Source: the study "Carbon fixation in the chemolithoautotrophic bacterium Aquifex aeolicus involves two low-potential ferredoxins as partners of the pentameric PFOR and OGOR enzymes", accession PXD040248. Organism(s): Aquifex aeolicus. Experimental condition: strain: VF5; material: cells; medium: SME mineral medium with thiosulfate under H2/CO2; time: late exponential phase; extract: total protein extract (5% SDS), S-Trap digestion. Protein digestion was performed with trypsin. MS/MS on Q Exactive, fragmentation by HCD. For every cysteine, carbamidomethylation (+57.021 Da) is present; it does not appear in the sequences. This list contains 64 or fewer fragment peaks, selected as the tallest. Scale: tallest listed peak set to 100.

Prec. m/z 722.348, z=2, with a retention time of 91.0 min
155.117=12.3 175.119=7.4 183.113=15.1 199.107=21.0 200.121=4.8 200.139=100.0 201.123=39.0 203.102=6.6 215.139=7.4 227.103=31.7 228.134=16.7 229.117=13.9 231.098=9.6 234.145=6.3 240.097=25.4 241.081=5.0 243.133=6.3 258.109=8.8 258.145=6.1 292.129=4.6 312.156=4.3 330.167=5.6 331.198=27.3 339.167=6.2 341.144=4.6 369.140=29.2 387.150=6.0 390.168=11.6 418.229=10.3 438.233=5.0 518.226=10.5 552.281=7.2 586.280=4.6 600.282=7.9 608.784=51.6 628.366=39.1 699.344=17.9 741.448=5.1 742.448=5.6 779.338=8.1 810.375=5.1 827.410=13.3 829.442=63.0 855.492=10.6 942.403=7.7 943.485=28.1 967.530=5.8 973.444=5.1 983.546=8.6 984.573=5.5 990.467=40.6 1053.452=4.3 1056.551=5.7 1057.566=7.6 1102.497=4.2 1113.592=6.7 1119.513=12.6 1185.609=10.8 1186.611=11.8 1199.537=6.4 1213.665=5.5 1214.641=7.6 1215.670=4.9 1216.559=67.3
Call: NLPEYQFNYQK, 0.99
PTMs: none; Bond coverage: 7 of 10; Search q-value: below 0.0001; Source protein: Polysaccharide chain length determinant N-terminal domain-containing protein (aq_506, O66795); Location: 328-338; Observed mass: 1442.681 Da; Order not shown by the fragments: N1-L2, Y9-K11
Fragment assignments:
155.117=12.3[?] 175.119=7.4[?] 183.113=15.1[?] 199.107=21.0[?] 200.121=4.8[?] 200.139=100.0[a2] 201.123=39.0[?] 203.102=6.6[?] 215.139=7.4[?] 227.103=31.7[?] 228.134=16.7[b2] 229.117=13.9[?] 231.098=9.6[?] 234.145=6.3[?] 240.097=25.4[?] 241.081=5.0[?] 243.133=6.3[?] 258.109=8.8[?] 258.145=6.1[y2-NH3] 292.129=4.6[?] 312.156=4.3[?] 330.167=5.6[?] 331.198=27.3[?] 339.167=6.2[?] 341.144=4.6[?] 369.140=29.2[?] 387.150=6.0[?] 390.168=11.6[int PEY] 418.229=10.3[?] 438.233=5.0[y3] 518.226=10.5[int PEYQ] 552.281=7.2[y4] 586.280=4.6[?] 600.282=7.9[?] 608.784=51.6[y9++] 628.366=39.1[?] 699.344=17.9[y5] 741.448=5.1[?] 742.448=5.6[?] 779.338=8.1[int PEYQFN] 810.375=5.1[y6-NH3] 827.410=13.3[y6] 829.442=63.0[?] 855.492=10.6[?] 942.403=7.7[?] 943.485=28.1[?] 967.530=5.8[?] 973.444=5.1[y7-NH3] 983.546=8.6[?] 984.573=5.5[?] 990.467=40.6[y7] 1053.452=4.3[?] 1056.551=5.7[?] 1057.566=7.6[?] 1102.497=4.2[?] 1113.592=6.7[?] 1119.513=12.6[y8] 1185.609=10.8[?] 1186.611=11.8[?] 1199.537=6.4[y9-NH3] 1213.665=5.5[?] 1214.641=7.6[?] 1215.670=4.9[?] 1216.559=67.3[y9]
Probable co-eluting peptide: DITEQNLPLSPSK (2+, m/z 721.38): b2 (229.117), y2 (234.145), b3 (330.167), y3 (331.198), y4 (418.229), y6 (628.366), y7 (741.448), y8 (855.492), y9 (983.546)